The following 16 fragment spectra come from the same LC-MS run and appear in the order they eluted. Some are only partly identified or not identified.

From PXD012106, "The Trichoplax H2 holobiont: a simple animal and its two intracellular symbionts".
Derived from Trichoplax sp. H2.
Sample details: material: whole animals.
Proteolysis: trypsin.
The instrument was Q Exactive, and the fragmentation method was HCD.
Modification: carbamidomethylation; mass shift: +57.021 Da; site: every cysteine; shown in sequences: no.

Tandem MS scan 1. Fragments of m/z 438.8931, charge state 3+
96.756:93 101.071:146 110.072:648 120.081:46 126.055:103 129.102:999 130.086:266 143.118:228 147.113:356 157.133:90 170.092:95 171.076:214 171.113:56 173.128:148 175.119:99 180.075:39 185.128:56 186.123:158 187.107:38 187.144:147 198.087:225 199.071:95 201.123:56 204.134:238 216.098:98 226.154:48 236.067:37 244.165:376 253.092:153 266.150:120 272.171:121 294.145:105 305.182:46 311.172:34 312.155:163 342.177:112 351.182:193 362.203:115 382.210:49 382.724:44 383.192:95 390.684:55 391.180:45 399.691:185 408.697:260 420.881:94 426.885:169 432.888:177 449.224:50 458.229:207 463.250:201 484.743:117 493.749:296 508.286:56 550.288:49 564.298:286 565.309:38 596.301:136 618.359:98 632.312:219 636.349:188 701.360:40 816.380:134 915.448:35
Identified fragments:
- 101.071: a1
- 110.072: Imm-H
- 129.102: y1-H2O
- 130.086: y1-NH3
- 143.118: internal AV-CO
- 147.113: y1
- 157.133: internal LA-CO
- 171.113: internal AV
- 173.128: internal SL-CO
- 185.128: internal LA
- 186.123: y2-H2O
- 187.107: y2-NH3
- 198.087: b2-H2O
- 199.071: b2-NH3
- 201.123: internal SL
- 204.134: y2
- 216.098: b2
- 253.092: internal DH
- 305.182: y3
- 311.172: b3-H2O
- 312.155: b3-NH3
- 342.177: y7-H2O++
- 351.182: y7++
- 362.203: y4
- 382.210: b4-H2O
- 383.192: b4-NH3
- 399.691: y8-H2O++
- 408.697: y8++
- 432.888: precursor-H2O+++
- 449.224: y9-H2O++
- 458.229: y9++
- 463.250: y5
- 484.743: y10-H2O++
- 493.749: y10++
- 550.288: y11++
- 564.298: y6
- 596.301: b6-H2O
- 701.360: y7
- 816.380: y8
- 915.448: y9
Proposed sequence: QSLAVDHTTGTGK (0.99)
Bond coverage: 11 of 12
From protein: MAM domain-containing protein (TRIADDRAFT_59475, B3S5U1)
Measured neutral mass: 1313.657 Da

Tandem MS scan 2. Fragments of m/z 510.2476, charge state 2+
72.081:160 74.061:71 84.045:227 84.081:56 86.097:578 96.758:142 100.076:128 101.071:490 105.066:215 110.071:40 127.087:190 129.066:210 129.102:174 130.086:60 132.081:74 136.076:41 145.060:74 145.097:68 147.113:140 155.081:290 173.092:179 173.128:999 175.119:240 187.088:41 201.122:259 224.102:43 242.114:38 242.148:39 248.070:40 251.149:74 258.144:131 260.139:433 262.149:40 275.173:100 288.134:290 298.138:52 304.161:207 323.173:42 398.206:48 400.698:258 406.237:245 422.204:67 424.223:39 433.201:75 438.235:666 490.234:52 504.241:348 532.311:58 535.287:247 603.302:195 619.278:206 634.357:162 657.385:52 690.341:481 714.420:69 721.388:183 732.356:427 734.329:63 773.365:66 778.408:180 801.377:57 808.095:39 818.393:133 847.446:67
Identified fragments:
- 74.061: a1
- 84.045: Imm-E-H2O
- 86.097: Imm-L/I
- 175.119: y1
- 260.139: a2
- 262.149: y2
- 288.134: b2
- 490.234: y4
- 619.278: y5
- 732.356: y6
Proposed sequence: TWIENNSR (0.99)
Bond coverage: 5 of 7
From protein: Peptidase S1 domain-containing protein (TRIADDRAFT_63971, B3RWR7)
Measured neutral mass: 1018.481 Da
Probable co-eluting peptide: SLQSVAEER/2 at m/z 509.76, with b2 201.122, y2 304.161, y3 433.201, y4 504.241, y6 690.341, y7 818.393

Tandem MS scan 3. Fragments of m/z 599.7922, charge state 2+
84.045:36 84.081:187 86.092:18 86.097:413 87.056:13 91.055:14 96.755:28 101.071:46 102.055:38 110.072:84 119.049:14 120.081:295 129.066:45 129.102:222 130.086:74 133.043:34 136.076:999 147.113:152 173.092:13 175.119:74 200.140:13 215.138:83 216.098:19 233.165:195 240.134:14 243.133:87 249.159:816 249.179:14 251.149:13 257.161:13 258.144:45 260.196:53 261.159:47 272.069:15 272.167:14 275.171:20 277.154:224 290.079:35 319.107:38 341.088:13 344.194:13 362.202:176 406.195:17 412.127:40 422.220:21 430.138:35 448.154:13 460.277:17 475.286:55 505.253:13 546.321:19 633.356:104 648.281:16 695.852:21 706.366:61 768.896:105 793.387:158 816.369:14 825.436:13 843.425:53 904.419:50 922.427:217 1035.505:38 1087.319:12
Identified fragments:
- 84.045: Imm-E-H2O
- 84.081: Imm-K-NH3
- 86.097: Imm-L/I
- 101.071: Imm-Q
- 102.055: Imm-E
- 129.102: y1-H2O
- 130.086: y1-NH3
- 133.043: Imm-C(cam)
- 136.076: Imm-Y
- 147.113: y1
- 215.138: internal LE-CO
- 216.098: internal SQ
- 243.133: internal LE
- 249.159: a2
- 257.161: y2-H2O
- 258.144: y2-NH3
- 272.069: internal EC-H2O
- 275.171: y2
- 277.154: b2
- 290.079: internal EC
- 319.107: internal CSA
- 344.194: y3-H2O
- 362.202: y3
- 406.195: b3
- 475.286: y4
- 546.321: y5
- 633.356: y6
- 793.387: y7
- 904.419: y8-H2O
- 922.427: y8
- 1035.505: y9
Proposed sequence: YLECSALSQK (0.99)
Bond coverage: 9 of 9
From protein: Rac1 protein (TRIADDRAFT_49573, B3RJ81)
Measured neutral mass: 1197.570 Da

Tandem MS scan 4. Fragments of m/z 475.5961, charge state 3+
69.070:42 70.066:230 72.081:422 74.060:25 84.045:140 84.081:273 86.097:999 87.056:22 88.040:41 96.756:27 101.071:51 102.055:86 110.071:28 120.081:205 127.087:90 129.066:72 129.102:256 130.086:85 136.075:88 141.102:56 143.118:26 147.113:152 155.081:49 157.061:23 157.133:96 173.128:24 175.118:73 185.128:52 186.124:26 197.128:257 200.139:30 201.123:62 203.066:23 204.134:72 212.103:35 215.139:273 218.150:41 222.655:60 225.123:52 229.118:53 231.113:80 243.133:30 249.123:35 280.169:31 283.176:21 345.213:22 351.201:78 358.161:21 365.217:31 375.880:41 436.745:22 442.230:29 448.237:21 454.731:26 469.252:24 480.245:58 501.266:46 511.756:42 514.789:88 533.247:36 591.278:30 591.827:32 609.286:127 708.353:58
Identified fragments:
- 70.066: Imm-P
- 72.081: Imm-V
- 74.060: y1++
- 84.045: Imm-E-H2O
- 84.081: Imm-K-NH3
- 86.097: Imm-L/I
- 102.055: a1
- 127.087: internal GP-CO
- 129.102: y1-H2O
- 130.086: y1-NH3
- 147.113: y1
- 155.081: internal GP
- 212.103: internal GPG
- 215.139: a2
- 225.123: b2-H2O
- 229.118: y4-NH3++
- 243.133: b2
- 345.213: y3
- 375.880: y10+++
- 436.745: y7++
- 514.789: y9++
- 591.827: y11++
Proposed sequence: EIGPGVEIREPTK (0.90)
Bond coverage: 6 of 12
From protein: b(0,+)-type amino acid transporter 1 (TRIADDRAFT_35818, B3RV89)
Measured neutral mass: 1423.766 Da

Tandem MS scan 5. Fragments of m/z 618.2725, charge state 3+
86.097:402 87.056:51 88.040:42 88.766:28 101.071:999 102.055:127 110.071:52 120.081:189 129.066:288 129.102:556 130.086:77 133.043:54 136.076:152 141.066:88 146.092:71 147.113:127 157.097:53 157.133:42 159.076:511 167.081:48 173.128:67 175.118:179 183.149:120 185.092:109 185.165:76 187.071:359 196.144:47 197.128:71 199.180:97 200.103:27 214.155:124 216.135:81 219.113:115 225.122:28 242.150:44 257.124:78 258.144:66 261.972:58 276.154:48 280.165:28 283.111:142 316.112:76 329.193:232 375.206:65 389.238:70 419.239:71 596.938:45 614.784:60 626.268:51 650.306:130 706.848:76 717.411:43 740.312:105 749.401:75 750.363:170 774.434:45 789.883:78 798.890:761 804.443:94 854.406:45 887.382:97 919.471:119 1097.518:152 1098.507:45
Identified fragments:
- 86.097: Imm-L/I
- 87.056: Imm-N
- 88.040: Imm-D
- 101.071: Imm-Q
- 120.081: Imm-F
- 133.043: Imm-C(cam)
- 136.076: Imm-Y
- 175.118: y1
- 283.111: a2
- 596.938: precursor-CH4SO+++
- 626.268: y4
- 740.312: y5
- 887.382: y6
- 1097.518: y8
Proposed sequence: M[Oxidation]YDDSKPIFNCYQR (0.90)
Bond coverage: 5 of 13
From protein: Glutathione S-transferase 3, mitochondrial (TRIADDRAFT_56988, B3RX45)
Measured neutral mass: 1851.796 Da

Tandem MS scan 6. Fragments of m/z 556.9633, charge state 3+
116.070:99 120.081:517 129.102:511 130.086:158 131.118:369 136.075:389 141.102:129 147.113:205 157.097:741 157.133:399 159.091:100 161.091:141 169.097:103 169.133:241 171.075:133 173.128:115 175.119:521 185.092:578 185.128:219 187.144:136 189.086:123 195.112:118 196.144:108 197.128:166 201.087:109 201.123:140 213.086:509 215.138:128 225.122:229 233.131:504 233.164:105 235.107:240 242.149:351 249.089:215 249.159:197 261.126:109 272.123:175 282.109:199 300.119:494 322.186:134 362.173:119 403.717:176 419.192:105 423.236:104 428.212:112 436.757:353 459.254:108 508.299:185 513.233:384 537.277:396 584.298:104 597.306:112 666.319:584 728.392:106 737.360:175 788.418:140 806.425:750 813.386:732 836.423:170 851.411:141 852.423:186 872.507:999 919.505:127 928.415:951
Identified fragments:
- 161.091: a2
- 171.075: b2-H2O
- 175.119: y1
- 189.086: b2
- 272.123: b3-H2O
- 403.717: y7++
- 508.299: y4
- 584.298: y10++
- 788.418: y7-H2O
- 806.425: y7
- 919.505: y8
Proposed sequence: TSTIVTM[Oxidation]LPSNPHVR (0.90)
Bond coverage: 6 of 14
From protein: 3-hydroxyisobutyrate dehydrogenase, mitochondrial (TRIADDRAFT_50898, B3S8J7)
Measured neutral mass: 1667.868 Da

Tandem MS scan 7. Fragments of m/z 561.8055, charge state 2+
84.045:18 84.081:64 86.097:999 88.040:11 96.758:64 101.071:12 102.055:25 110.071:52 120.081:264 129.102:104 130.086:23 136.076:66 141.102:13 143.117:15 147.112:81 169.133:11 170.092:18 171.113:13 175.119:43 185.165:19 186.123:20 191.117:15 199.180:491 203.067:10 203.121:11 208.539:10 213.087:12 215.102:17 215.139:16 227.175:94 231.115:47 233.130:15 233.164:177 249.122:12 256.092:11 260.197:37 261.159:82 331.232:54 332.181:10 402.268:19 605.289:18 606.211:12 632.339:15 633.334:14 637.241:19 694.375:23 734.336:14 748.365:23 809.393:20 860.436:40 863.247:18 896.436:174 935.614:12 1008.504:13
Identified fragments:
- 84.045: Imm-E-H2O
- 84.081: Imm-K-NH3
- 86.097: Imm-L/I
- 88.040: Imm-D
- 102.055: Imm-E
- 129.102: y1-H2O
- 130.086: y1-NH3
- 136.076: Imm-Y
- 147.112: y1
- 199.180: a2
- 203.067: internal SD
- 227.175: b2
- 260.197: y2
- 331.232: y3
- 402.268: y4
- 694.375: y6
- 809.393: y7
- 896.436: y8
Proposed sequence: LISDEYAALK (0.99)
Bond coverage: 7 of 9
From protein: peptidylprolyl isomerase (TRIADDRAFT_63767, B3RSG2)
Measured neutral mass: 1121.596 Da

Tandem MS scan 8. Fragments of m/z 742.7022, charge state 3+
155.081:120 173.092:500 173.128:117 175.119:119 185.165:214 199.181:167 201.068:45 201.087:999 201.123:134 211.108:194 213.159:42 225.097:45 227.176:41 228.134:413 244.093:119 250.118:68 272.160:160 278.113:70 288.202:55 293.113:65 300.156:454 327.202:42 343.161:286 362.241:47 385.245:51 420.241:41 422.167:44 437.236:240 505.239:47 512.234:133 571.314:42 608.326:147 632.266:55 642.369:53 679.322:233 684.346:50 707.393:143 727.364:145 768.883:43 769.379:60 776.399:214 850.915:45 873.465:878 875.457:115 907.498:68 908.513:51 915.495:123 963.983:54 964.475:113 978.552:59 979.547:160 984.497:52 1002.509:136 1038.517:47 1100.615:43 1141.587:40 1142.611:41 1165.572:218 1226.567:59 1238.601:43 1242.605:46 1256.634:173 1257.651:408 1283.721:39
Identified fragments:
- 173.092: a2
- 185.165: internal VI-CO
- 201.087: b2
- 213.159: internal VI
- 228.134: internal IN
- 250.118: internal NY-CO
- 272.160: a3
- 278.113: internal NY
- 293.113: internal YE
- 300.156: b3
- 327.202: internal VIN
- 362.241: y3
- 422.167: internal NYSG
- 437.236: y8++
- 512.234: internal PPTTD
- 768.883: y14++
- 769.379: y14++ 13C
- 873.465: y8
- 963.983: y17++
- 984.497: y9-H2O
- 1002.509: y9
- 1165.572: y10
Proposed sequence: AEVINYSGNIYEPPTTDSKK (0.90)
Bond coverage: 7 of 19
From protein: Thioredoxin domain-containing protein 9 (TRIADDRAFT_56672, B3RW97)
Measured neutral mass: 2225.085 Da

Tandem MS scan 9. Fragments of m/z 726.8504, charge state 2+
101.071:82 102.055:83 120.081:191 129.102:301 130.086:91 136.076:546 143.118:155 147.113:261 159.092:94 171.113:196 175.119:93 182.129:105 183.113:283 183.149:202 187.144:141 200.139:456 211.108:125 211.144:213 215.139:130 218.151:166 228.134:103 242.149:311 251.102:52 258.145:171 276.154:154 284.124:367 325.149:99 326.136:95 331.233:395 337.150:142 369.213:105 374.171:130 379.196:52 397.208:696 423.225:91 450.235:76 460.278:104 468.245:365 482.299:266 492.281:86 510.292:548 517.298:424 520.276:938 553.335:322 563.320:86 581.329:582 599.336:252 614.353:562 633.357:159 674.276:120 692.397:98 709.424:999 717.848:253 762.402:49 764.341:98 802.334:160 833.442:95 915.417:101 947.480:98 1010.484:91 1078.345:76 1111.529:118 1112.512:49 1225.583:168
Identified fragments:
- 101.071: a1
- 102.055: Imm-E
- 120.081: Imm-F
- 129.102: y1-H2O
- 130.086: y1-NH3
- 136.076: Imm-Y
- 147.113: y1
- 200.139: a2
- 211.108: b2-NH3
- 228.134: b2
- 258.145: y2-H2O
- 276.154: y2
- 325.149: b3-H2O
- 326.136: b3-NH3
- 374.171: internal PFE
- 423.225: y3
- 520.276: y4
- 633.357: y5
- 674.276: b6-NH3
- 717.848: precursor-H2O++
- 762.402: y6
- 802.334: b7-H2O
- 833.442: y7
- 915.417: b8-H2O
- 947.480: y8
- 1225.583: y10
Proposed sequence: QVDYNAEIPFEK (0.99)
Bond coverage: 9 of 11
From protein: Uncharacterized protein (TRIADDRAFT_37778, B3RX31)
Measured neutral mass: 1451.686 Da

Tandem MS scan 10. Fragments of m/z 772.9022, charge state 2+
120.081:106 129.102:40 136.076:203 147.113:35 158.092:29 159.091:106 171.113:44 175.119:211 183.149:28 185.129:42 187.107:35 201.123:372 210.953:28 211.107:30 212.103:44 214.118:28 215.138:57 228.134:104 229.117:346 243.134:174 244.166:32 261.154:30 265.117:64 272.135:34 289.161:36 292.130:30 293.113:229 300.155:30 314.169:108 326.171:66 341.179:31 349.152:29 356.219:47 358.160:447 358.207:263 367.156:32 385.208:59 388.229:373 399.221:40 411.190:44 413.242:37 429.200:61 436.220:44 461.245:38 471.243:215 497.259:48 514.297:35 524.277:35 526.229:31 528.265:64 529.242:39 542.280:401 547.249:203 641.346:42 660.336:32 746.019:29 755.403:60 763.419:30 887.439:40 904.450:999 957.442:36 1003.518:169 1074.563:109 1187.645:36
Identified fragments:
- 129.102: y1-H2O
- 136.076: Imm-Y
- 147.113: y1
- 171.113: internal AV
- 185.129: internal LA
- 201.123: a2
- 211.107: b2-H2O
- 212.103: internal PN
- 215.138: internal LE-CO
- 229.117: b2
- 243.134: internal LE
- 261.154: y2
- 265.117: internal TY
- 292.130: internal YQ
- 314.169: internal ELA
- 341.179: y3-NH3
- 356.219: internal LEL
- 358.160: b3
- 358.207: y3
- 413.242: internal ELAV
- 471.243: b4
- 542.280: b5
- 547.249: internal PGTYQ
- 641.346: b6
- 904.450: y8
- 1003.518: y9
- 1074.563: y10
- 1187.645: y11
Proposed sequence: DLELAVPGTYQPNK (0.99)
Bond coverage: 8 of 13
From protein: Serine/threonine-protein kinase TOR (TRIADDRAFT_57462, B3RZI2)
Measured neutral mass: 1543.790 Da

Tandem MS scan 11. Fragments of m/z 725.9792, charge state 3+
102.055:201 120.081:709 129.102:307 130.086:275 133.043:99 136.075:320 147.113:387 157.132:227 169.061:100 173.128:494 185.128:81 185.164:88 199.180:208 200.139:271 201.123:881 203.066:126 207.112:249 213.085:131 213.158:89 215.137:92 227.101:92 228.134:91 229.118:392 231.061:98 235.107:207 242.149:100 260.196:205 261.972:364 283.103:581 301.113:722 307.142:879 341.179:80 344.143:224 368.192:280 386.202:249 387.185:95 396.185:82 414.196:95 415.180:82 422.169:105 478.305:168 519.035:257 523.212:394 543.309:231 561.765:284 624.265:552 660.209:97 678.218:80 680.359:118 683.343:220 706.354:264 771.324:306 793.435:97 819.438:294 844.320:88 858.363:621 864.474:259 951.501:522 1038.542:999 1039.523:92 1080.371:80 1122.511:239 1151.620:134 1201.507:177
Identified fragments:
- 102.055: Imm-E
- 120.081: Imm-F
- 129.102: y1-H2O
- 130.086: y1-NH3
- 133.043: Imm-C(cam)
- 147.113: y1
- 307.142: y2
- 344.143: internal IDD
- 387.185: internal SDIA
- 415.180: internal AIDD
- 422.169: y3
- 523.212: y4
- 624.265: y5
- 660.209: b7-H2O
- 678.218: b7
- 771.324: y6
- 844.320: b9-H2O
- 858.363: y7
- 1201.507: y10
Proposed sequence: GSSDESDIAIDDISFTTDCK (0.90)
Bond coverage: 9 of 19
From protein: MAM domain-containing protein (TRIADDRAFT_64188, B3S5U0)
Measured neutral mass: 2174.916 Da
Probable co-eluting peptide: EGNISSALSDAFLK/2 at m/z 726.37, with y2 260.196, b3 301.113, b4 414.196, y6 680.359, y8 864.474, y10 1038.542, y11 1151.620

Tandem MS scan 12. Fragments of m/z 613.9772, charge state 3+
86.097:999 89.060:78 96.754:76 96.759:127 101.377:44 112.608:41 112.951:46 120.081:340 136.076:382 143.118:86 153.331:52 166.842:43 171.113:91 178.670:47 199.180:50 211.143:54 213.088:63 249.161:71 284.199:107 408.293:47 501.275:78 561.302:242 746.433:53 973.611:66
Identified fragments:
- 86.097: Imm-L/I
- 136.076: Imm-Y
- 143.118: a2
- 171.113: b2
- 213.088: internal DP
- 284.199: b3
- 561.302: y5
Proposed sequence: GLILYSDPADYAPPGYK (0.60)
Measured neutral mass: 1838.910 Da

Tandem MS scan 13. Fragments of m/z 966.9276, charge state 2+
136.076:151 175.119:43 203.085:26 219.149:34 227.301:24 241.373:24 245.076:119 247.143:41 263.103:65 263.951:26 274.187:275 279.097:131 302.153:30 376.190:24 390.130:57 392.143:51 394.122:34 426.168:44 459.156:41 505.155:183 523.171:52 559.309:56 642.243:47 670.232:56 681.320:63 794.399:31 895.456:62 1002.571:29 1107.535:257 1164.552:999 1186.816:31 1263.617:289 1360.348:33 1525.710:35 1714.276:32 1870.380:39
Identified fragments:
- 136.076: Imm-Y
- 175.119: y1
- 219.149: internal FV-CO
- 245.076: b2
- 247.143: internal FV
- 263.103: internal DF
- 274.187: y2
- 279.097: internal DY
- 390.130: b3-H2O
- 394.122: internal DYD
- 426.168: internal YDF
- 505.155: b4-H2O
- 523.171: b4
- 642.243: a5
- 670.232: b5
- 681.320: y5
- 794.399: y6
- 895.456: y7
- 1107.535: y9
- 1164.552: y10
- 1263.617: y11
- 1525.710: y13
Proposed sequence: EDYDFVGPDTIYEDVR (0.99)
Bond coverage: 11 of 15
From protein: Cytosol aminopeptidase domain-containing protein (TRIADDRAFT_28416, B3S3I1)
Measured neutral mass: 1931.841 Da

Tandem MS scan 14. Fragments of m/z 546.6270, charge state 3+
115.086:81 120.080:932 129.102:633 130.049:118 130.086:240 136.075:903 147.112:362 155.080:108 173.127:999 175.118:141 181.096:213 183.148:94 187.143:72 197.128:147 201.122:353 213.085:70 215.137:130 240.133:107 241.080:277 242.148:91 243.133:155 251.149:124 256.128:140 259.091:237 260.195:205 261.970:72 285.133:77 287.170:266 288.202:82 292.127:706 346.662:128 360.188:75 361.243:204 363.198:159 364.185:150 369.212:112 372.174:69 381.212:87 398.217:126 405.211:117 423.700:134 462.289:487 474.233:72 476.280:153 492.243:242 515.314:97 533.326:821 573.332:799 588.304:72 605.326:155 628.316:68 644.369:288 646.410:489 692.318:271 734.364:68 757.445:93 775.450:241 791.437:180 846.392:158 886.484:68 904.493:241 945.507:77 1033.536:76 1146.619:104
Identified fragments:
- 129.102: y1-H2O
- 130.086: y1-NH3
- 136.075: Imm-Y
- 147.112: y1
- 173.127: a2
- 187.143: internal TI-CO
- 197.128: internal TI-H2O
- 201.122: b2
- 215.137: internal TI
- 241.080: internal EE-H2O
- 242.148: internal QI
- 243.133: internal IE
- 259.091: internal EE
- 260.195: y2
- 292.127: internal YQ
- 361.243: y3
- 364.185: b3
- 372.174: internal IEE
- 405.211: internal LYQ
- 462.289: y4
- 474.233: b4-H2O
- 492.243: b4
- 515.314: y5-H2O
- 533.326: y5
- 588.304: b5-NH3
- 605.326: b5
- 646.410: y6
- 734.364: b6
- 757.445: y7-H2O
- 775.450: y7
- 886.484: y8-H2O
- 904.493: y8
- 1033.536: y9
- 1146.619: y10
Proposed sequence: SLYQIEEELATTIK (0.99)
Bond coverage: 12 of 13
From protein: RNA helicase (TRIADDRAFT_51339, B3RIJ4)
Measured neutral mass: 1636.859 Da

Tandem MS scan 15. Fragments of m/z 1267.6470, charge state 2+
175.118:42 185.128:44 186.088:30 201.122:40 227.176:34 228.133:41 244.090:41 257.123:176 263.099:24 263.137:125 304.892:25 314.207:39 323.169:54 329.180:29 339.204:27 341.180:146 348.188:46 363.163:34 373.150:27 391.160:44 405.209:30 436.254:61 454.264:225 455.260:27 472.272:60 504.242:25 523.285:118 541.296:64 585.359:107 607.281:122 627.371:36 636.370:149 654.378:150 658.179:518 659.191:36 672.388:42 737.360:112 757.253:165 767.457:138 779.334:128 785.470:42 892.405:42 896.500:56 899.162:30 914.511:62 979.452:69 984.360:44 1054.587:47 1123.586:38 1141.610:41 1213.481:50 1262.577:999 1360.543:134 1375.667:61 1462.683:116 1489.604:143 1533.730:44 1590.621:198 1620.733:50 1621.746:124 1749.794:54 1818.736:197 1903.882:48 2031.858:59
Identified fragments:
- 185.128: internal AI
- 201.122: internal IS
- 227.176: internal LL
- 314.207: internal ISL
- 341.180: b4-H2O
- 454.264: b5-H2O
- 472.272: b5
- 585.359: b6
- 607.281: y5
- 654.378: b7-H2O
- 672.388: b7
- 767.457: b8-H2O
- 779.334: y7
- 785.470: b8
- 892.405: y8
- 896.500: b9-H2O
- 914.511: b9
- 979.452: y9
- 1054.587: b11-H2O
- 1141.610: b12-H2O
- 1262.577: y11
- 1375.667: y12
- 1462.683: y13
- 1533.730: y14
- 1620.733: y15
- 1749.794: y16
Proposed sequence: SAISLLSLESASIPWSLGDNSCVK (0.99)
Bond coverage: 13 of 23
From protein: Glutamyl-tRNA synthetase (TRIADDRAFT_54976, B3RQG2)
Measured neutral mass: 2533.279 Da

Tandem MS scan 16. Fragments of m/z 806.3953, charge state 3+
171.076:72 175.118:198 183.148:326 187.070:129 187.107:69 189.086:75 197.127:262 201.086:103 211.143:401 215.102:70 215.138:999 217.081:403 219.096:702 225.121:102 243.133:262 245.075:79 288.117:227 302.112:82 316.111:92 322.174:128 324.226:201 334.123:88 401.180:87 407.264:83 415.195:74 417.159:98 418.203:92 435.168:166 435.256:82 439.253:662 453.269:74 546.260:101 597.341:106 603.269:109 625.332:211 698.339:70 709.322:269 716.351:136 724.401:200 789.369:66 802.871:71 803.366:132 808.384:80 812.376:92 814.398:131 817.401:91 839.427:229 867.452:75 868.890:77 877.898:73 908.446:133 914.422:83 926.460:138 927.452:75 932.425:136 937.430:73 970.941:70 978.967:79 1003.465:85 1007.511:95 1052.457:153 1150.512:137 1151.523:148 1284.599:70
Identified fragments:
- 201.086: y2-H2O
- 215.138: a2
- 219.096: y2
- 225.121: b2-H2O
- 243.133: b2
- 288.117: internal TDA
- 316.111: y3-H2O
- 322.174: b3-H2O
- 324.226: internal IPL
- 334.123: y3
- 401.180: internal DWV
- 415.195: internal LDW
- 417.159: y4-H2O
- 435.168: y4
- 435.256: b4-H2O
- 439.253: internal PLLD
- 453.269: b4
- 625.332: internal PLLDW
- 724.401: internal PLLDWV
- 867.452: b7
- 868.890: y16++
- 926.460: b17-H2O++
- 1150.512: y11
- 1151.523: y11 13C
Proposed sequence: EIPLLDWVDSVSGDKNTITDAE (0.90)
Bond coverage: 8 of 21
From protein: DUF2452 domain-containing protein (TRIADDRAFT_36122, B3RZE1)
Measured neutral mass: 2416.164 Da